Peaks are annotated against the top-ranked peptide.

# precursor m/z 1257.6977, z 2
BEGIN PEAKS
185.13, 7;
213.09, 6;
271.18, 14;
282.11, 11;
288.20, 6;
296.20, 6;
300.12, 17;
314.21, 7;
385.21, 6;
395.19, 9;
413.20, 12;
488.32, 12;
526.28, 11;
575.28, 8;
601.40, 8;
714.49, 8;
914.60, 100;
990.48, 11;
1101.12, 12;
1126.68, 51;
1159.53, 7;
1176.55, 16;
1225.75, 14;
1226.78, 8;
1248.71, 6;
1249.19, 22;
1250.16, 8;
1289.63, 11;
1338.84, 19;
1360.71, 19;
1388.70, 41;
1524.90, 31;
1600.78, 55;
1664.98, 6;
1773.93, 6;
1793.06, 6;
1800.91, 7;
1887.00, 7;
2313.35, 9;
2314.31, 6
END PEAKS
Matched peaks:
b2	185.13
int PD	213.09
y2-NH3	271.18
int PDS-H2O	282.11
y2	288.20
int SLI-H2O	296.20
int PDS	300.12
int SLI	314.21
int PDSL	413.20
y4	488.32
int PDSLI	526.28
b5	575.28
y5	601.40
y6	714.49
y8	914.60
b8	990.48
y19^2	1101.12
y10	1126.68
b10-NH3	1159.53
b10	1176.55
y11	1225.75
parent-NH3^2	1249.19
b11	1289.63
y12	1338.84
a12	1360.71
b12	1388.70
y14	1524.90
b14	1600.78
b16	1800.91
Ranking: {"IAENFMQRGELVPDSLIISIIR": 0.99}
Explained intensity: 88%
Bonds covered: 12 of 21
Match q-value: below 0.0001
From protein: Adenylate kinase (LMXM_21_1250, E9AVA9)
Species: Leishmania mexicana
Measured neutral mass: 2513.381 Da
Residues whose order the peaks leave open: I1-A2, N4-F5, M6-R8, G9-E10, P13-D14, S15-L16, S19-I20, I21-R22

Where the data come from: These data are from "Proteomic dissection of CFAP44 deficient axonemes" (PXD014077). Derived from Leishmania mexicana MHOM/GT/2001/U1103. Sample conditions: strain: MHOM/GT/2001/U1103 Cas9 T7; material: flagellar skeletons (axonemes) of promastigotes; genotype: parental (Cas9 T7); extract: detergent- and salt-insoluble flagellar skeleton fraction. Digest: trypsin. MS/MS on Q Exactive, fragmentation by HCD.